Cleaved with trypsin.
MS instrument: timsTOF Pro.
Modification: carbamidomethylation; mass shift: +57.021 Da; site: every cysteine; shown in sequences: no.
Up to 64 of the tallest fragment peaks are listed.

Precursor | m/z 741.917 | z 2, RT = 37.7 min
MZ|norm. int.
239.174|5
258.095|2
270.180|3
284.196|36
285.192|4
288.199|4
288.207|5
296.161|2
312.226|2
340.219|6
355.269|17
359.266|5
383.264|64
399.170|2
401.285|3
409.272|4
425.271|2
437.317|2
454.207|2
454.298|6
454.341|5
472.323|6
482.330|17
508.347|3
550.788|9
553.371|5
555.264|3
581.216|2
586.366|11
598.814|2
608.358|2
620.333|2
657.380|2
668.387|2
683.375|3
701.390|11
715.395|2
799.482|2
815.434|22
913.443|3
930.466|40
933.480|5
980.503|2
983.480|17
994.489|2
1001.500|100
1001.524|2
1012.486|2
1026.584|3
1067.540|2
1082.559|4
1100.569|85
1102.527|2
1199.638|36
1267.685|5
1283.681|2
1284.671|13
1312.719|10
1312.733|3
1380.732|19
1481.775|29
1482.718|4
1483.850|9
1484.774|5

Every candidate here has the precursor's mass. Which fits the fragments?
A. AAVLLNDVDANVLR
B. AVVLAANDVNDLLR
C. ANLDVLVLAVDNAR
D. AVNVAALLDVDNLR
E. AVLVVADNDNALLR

E (AVLVVADNDNALLR). b and y ions that find a matching peak: 1 for A, 9 for B, 0 for C, 2 for D and 18 for E.

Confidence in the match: 0.99
Labelled peaks:
270.18 → internal-VVA
284.20 → b3+
288.20 → y2+
312.23 → internal-VLV
355.27 → a4+
383.26 → b4+
401.29 → y3+
454.34 → a5+
472.32 → y4+
482.33 → b5+
550.79 → y10++
553.37 → b6+
586.37 → y5+
668.39 → b7+
683.38 → y6-H2O+
701.39 → y6+
815.43 → y7+
913.44 → y8-NH3+
930.47 → y8+
983.48 → y9-H2O+
994.49 → b10-NH3+
1001.50 → y9+
1082.56 → b11+
1100.57 → y10+
1199.64 → y11+
1312.72 → y12+